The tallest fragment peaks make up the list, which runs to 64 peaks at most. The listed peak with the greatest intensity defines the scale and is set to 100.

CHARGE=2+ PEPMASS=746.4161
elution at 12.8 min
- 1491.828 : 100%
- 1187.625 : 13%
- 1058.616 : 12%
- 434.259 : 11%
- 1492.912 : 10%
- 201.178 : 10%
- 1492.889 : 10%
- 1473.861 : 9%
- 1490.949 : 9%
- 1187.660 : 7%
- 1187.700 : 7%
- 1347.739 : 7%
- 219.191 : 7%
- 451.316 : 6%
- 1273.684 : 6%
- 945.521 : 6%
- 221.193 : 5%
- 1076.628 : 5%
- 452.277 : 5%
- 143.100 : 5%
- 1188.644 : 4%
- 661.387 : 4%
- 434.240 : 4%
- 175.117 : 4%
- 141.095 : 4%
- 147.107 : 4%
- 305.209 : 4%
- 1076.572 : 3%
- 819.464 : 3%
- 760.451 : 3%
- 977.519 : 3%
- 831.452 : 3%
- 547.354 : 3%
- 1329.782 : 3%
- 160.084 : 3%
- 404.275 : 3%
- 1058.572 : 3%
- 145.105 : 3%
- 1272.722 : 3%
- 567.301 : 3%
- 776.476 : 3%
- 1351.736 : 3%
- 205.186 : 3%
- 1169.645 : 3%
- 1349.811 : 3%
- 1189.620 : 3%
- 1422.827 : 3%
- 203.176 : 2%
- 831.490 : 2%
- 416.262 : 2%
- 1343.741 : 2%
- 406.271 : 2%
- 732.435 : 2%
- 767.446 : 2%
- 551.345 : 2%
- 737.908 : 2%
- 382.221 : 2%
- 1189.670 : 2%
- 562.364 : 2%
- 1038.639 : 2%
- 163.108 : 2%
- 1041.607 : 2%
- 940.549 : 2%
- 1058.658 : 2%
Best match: (+304.21)-ELNASSAVLQR - 99%
Chemical formula: C56[13C]7H110N19[15N]O21
Precursor mass error: -12.3 ppm
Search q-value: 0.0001
Measured neutral mass: 1490.818 Da
Peak annotations:
y1: 175.117
y3: 416.262
y8: 831.452
y9: 945.521
y10: 1058.616
b1: 434.259
b3: 661.387
b5: 819.464
b7: 977.519
b8: 1076.572
b9: 1189.670
b8-H2O: 1058.572
prec-NH3++: 737.908

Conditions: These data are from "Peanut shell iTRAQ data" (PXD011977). Species sampled: Arachis hypogaea. Conditions of this sample: run type: fraction series; material: shell; extract: high-pH reversed-phase peptide fraction; itraq channels: mixed treatment conditions. Peptides were produced with trypsin as the protease. Source instrument: TripleTOF 5600.